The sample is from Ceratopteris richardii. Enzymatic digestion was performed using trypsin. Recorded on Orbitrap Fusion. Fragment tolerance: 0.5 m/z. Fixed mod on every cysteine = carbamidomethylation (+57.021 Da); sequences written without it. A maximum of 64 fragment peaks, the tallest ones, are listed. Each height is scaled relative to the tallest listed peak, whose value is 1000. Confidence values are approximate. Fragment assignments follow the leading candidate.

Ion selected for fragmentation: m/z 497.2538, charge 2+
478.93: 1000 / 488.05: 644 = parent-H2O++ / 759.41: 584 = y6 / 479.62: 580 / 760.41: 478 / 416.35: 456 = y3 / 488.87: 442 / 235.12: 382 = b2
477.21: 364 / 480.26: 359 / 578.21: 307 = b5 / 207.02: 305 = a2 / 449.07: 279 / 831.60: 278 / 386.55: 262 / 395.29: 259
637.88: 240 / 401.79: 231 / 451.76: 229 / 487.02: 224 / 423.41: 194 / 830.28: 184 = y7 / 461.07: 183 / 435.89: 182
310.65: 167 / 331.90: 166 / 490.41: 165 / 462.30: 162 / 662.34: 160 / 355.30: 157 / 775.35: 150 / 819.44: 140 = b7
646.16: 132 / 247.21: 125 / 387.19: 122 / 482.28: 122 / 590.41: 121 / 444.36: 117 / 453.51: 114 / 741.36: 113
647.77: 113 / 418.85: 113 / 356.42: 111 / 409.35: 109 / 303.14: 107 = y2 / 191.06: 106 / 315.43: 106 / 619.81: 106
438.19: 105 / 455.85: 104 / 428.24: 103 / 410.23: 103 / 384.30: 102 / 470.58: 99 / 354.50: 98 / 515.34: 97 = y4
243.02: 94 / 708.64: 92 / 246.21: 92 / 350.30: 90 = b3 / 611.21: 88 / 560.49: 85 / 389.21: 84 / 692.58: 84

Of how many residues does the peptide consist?
Peptide length = 8 residues.

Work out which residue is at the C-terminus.
Arginine [R].

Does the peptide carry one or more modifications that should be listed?
No reportable modification.

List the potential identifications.
YADEVIQR 0.99

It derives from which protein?
Large ribosomal subunit protein uL6c (KP509_25G034500, A0A8T2RRT6), residues 214 to 221.